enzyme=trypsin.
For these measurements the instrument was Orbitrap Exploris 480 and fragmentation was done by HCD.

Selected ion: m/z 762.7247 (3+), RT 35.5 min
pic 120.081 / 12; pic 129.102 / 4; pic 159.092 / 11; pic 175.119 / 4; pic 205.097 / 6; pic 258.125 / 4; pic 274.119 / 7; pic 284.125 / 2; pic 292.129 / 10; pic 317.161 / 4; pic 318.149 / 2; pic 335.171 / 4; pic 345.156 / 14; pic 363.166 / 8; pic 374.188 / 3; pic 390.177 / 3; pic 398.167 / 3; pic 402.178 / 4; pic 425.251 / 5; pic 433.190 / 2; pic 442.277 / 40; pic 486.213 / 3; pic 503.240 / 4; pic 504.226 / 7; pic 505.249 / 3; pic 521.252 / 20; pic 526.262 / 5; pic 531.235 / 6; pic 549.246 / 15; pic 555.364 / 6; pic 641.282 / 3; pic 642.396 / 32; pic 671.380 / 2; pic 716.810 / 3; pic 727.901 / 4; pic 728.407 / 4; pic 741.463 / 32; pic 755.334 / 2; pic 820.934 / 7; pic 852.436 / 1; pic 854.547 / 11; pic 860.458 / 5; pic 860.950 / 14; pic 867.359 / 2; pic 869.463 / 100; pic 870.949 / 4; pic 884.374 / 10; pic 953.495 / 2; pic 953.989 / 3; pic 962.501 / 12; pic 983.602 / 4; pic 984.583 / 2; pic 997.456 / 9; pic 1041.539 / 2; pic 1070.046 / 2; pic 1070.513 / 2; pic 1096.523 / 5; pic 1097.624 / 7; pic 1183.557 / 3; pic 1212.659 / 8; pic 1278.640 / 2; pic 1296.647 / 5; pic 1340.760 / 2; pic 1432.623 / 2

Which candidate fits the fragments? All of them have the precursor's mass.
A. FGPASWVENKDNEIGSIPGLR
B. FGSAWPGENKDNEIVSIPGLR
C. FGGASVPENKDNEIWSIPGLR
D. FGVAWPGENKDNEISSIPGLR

FGSAWPGENKDNEIVSIPGLR (B). b and y ions matched: 8 for A, 21 for B, 7 for C and 7 for D.

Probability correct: 99%
Assigned peaks:
immonium F: 120.081
immonium W: 159.092
y1: 175.119
b2: 205.097
internal AW: 258.125
b3-18: 274.119
internal PGE: 284.125
b3: 292.129
a4: 335.171
b4-18: 345.156
b4: 363.166
internal PGEN: 398.167
internal GSAW: 402.178
y4-17: 425.251
y4: 442.277
a5: 521.252
internal PGENK: 526.262
b5-18: 531.235
b5: 549.246
y5: 555.364
y6: 642.396
b13^2: 716.810
y13^2: 727.901
y13^2 isotope: 728.407
y7: 741.463
y15^2: 820.934
y8: 854.547
y16-18^2: 860.458
y16-17^2: 860.950
y16^2: 869.463
y17-18^2: 953.495
y17-17^2: 953.989
y17^2: 962.501
y19^2: 1041.539
y20^2: 1070.046
y10: 1097.624
y11: 1212.659
y12: 1340.760
b13: 1432.623